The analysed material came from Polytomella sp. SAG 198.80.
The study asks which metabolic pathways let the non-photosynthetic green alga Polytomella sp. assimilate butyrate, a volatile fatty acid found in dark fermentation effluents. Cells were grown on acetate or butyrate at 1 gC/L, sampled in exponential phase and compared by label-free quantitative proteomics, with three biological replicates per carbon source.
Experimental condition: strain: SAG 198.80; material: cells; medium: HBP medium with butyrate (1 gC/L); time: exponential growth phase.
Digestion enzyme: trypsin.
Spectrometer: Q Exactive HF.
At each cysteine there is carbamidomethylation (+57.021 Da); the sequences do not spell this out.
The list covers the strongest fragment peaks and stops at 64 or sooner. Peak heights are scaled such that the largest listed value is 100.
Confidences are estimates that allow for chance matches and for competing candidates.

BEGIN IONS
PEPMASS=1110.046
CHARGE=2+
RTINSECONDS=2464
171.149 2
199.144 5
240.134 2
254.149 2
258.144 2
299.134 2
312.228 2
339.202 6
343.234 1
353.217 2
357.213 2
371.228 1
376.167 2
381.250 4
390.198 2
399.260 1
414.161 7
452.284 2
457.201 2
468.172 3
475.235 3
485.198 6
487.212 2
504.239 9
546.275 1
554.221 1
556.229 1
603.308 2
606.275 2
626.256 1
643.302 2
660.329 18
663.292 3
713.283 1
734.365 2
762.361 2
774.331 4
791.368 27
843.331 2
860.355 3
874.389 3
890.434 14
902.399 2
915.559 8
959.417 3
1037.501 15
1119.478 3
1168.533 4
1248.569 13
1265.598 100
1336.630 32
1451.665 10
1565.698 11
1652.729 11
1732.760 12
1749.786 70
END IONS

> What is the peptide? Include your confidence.
#1 VVISAPSNDAPMFVMGVNNEK, probability 99%

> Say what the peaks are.
* 390.198 = y3
* 504.239 = y4
* 603.308 = y5
* 660.329 = y6
* 791.368 = y7
* 890.434 = y8
* 1037.501 = y9
* 1168.533 = y10
* 1265.598 = y11
* 1336.630 = y12
* 1451.665 = y13
* 1565.698 = y14
* 1652.729 = y15
* 1749.786 = y16
* 199.144 = b2
* 312.228 = b3
* 399.260 = b4
* 258.144 = y2-H2O
* 487.212 = y4-NH3
* 643.302 = y6-NH3
* 774.331 = y7-NH3
* 1248.569 = y11-NH3
* 1732.760 = y16-NH3
* 902.399 = y17-NH3 2+
* 381.250 = b4-H2O
* 452.284 = b5-H2O
* 171.149 = a2
* 299.134 = int(PSN)
* 371.228 = int(VISA)
* 376.167 = int(PMF)
* 414.161 = int(PSND)
* 457.201 = int(VNNE)
* 475.235 = int(PMFV)
* 485.198 = int(PSNDA)
* 606.275 = int(PMFVM)
* 663.292 = int(PMFVMG)

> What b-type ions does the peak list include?
b2, b3 and b4.

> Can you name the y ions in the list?
y3, y4, y5, y6, y7, y8, y9, y10, y11, y12, y13, y14, y15 and y16.

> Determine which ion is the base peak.
mz=1265.598; ion=y11; description=the last 11 residues (PMFVMGVNNEK), charge 1+